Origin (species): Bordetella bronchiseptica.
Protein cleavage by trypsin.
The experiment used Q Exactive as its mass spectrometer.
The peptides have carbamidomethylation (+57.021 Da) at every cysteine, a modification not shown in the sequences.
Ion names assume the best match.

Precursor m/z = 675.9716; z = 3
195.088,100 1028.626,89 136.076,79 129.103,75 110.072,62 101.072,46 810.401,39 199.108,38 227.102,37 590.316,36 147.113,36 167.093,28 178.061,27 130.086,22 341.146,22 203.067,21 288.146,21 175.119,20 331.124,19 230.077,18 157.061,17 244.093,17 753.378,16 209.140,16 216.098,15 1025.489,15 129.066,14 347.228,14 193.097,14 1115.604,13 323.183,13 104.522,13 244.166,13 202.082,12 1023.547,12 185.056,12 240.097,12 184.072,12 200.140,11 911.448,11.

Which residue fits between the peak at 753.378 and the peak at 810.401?
For a gap of 57.023, the match is glycine (G), with residue mass 57.021.

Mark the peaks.
101.072  immonium Q
129.103  y1-H2O
130.086  y1-NH3
136.076  immonium Y
147.113  y1
185.056  b2-H2O
203.067  b2
244.093  GAD internal
331.124  b3
341.146  PEN internal
347.228  y3
590.316  y6
753.378  y7
810.401  y8
911.448  y9
1025.489  y10

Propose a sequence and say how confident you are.
1. SDQQNTTPENTGYGADSIK: 99%

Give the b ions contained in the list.
b2 and b3.

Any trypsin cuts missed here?
Count: 0.

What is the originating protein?
DNA gyrase subunit B (gyrB, A0ABR4RHH0), residues 2 to 20.

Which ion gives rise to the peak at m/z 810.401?
m/z 810.401: y8, the last 8 residues (GYGADSIK), charge 1+.